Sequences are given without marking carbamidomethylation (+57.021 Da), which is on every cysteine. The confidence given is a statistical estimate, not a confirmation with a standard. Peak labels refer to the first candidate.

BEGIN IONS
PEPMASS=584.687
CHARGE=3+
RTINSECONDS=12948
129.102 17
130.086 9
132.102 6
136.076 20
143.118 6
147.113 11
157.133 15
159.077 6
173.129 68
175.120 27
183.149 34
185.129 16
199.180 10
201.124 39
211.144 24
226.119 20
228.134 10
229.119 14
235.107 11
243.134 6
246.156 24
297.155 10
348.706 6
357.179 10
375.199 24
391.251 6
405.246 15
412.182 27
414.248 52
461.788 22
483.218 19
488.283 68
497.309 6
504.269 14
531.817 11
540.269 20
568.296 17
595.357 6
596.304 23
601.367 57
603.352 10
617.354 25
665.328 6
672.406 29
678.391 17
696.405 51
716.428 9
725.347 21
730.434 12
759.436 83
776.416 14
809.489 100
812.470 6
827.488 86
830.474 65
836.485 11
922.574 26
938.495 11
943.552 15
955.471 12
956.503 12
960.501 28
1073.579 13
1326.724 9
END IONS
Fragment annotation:
y1+	175.120
y2+	246.156
y3+	375.199
y4+	488.283
y5+	601.367
y6+	672.406
y7+	759.436
y8+	830.474
y9+	943.552
b5+	595.357
b6+	696.405
b6++	348.706
b7+	809.489
b7++	405.246
b8+	922.574
b8++	461.788
b9++	497.309
y8-H2O+	812.470
b6-H2O+	678.391
b10-H2O++	531.817
int(LA-CO)	157.133
int(AS)	159.077
int(PL-CO)	183.149
int(LA)	185.129
int(LD-CO)	201.124
int(PL)	211.144
int(LD)	229.119
int(IE)	243.134
Best hit: IRPLDTLLASALIEAR
Assignment confidence: confident
Other possibilities: none found
Modified residues: none; Elemental formula: C78H138N22O23; Monoisotopic mass: 1751.0305 Da; Backbone bonds with an ion: 11 of 15; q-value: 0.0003; Measured neutral mass: 1751.039 Da; Residues the ladder does not order: I1-D5

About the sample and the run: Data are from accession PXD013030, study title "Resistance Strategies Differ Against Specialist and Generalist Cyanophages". The sample: organism: Synechococcus; treatment: cyanophage infection. The digest was prepared with trypsin. Instrument: Q Exactive, HCD.